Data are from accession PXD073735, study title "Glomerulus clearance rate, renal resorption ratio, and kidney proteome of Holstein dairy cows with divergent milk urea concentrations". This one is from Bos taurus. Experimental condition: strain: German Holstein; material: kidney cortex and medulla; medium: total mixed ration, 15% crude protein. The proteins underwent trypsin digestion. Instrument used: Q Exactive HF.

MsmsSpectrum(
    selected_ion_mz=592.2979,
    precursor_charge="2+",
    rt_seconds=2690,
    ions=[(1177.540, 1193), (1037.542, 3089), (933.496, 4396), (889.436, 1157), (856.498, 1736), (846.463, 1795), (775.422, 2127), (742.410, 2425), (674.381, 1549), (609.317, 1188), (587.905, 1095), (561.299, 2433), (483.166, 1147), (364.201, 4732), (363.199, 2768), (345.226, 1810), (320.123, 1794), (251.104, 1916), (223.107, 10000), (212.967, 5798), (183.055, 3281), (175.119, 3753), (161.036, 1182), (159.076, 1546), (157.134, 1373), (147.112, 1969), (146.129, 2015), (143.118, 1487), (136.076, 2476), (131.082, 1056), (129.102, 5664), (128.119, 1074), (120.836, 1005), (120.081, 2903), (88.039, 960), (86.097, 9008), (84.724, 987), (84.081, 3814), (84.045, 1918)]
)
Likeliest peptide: SYSATLTDLGR - good, 90%
Modified residues: none; Bond coverage: 7 of 10; Species: Bos taurus; Measured neutral mass: 1182.581 Da; Residues the ladder does not order: S1-Y2, T7-D8, L9-G10
Ions assigned: 86.097 (immonium L/I), 88.039 (immonium D), 131.082 (internal-SA-CO), 136.076 (immonium Y), 159.076 (internal-SA), 175.119 (y1), 223.107 (a2), 251.104 (b2), 320.123 (b3-H2O), 345.226 (y3), 561.299 (y5), 674.381 (y6), 775.422 (y7), 846.463 (y8), 933.496 (y9)